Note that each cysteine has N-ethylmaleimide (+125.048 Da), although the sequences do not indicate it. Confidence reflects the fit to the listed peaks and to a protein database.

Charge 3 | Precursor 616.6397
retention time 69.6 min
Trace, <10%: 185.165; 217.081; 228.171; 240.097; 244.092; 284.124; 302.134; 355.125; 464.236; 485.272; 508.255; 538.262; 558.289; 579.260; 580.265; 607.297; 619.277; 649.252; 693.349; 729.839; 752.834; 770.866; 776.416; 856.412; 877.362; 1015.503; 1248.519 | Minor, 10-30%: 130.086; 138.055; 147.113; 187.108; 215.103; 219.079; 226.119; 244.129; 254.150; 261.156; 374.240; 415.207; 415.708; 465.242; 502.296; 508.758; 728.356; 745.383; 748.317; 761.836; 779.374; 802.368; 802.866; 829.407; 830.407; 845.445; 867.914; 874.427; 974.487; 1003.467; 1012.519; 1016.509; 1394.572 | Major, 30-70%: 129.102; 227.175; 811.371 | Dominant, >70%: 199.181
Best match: IIVKM(+15.99)DEEEQDQLNK
P(correct): 99%
Other possibilities: none in contention
Modifications: oxidation on M5; Chemical formula: C77H130N20O30S; Monoisotopic mass: 1846.8982 Da; Error: -0.5 ppm; Intensity explained: 63%; Cleavages seen: 11 of 14; Observed mass: 1846.897 Da; Residues the ladder does not order: M5-E7, Q10-D11
Peak annotations:
199.181  a2
811.371  y13++
129.102  y1-H2O
227.175  b2
261.156  y2
867.914  y14++
745.383  y6
147.113  y1
779.374  y13-CH4SO++
802.866  y13-NH3++
874.427  y7
802.368  y13-H2O++
761.836  y12++
728.356  y6-NH3
1003.467  y8
1394.572  y11
974.487  b8
845.445  b7
374.240  y3
502.296  y4
244.129  y2-NH3
130.086  y1-NH3
228.171  int. VK
485.272  y4-NH3
729.839  y12-CH4SO++
752.834  y12-H2O++
244.092  int. QD
607.297  b10-H2O++
856.412  y7-H2O
Likely co-fragmented peptide: DVSVHIDTTDK, charge 2, m/z 615.30; its peaks: b2 215.103, b3 302.134, y4 464.236, b5 538.262, y5 579.260, y7 829.407, y9 1015.503

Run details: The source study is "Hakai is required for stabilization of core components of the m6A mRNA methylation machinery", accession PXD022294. The sample originates from Drosophila melanogaster. Experimental condition: strain: S2R+; material: cells; genotype: control knockdown (lacZ dsRNA). Proteins were digested with trypsin. Fragmentation: HCD; instrument: Q Exactive Plus.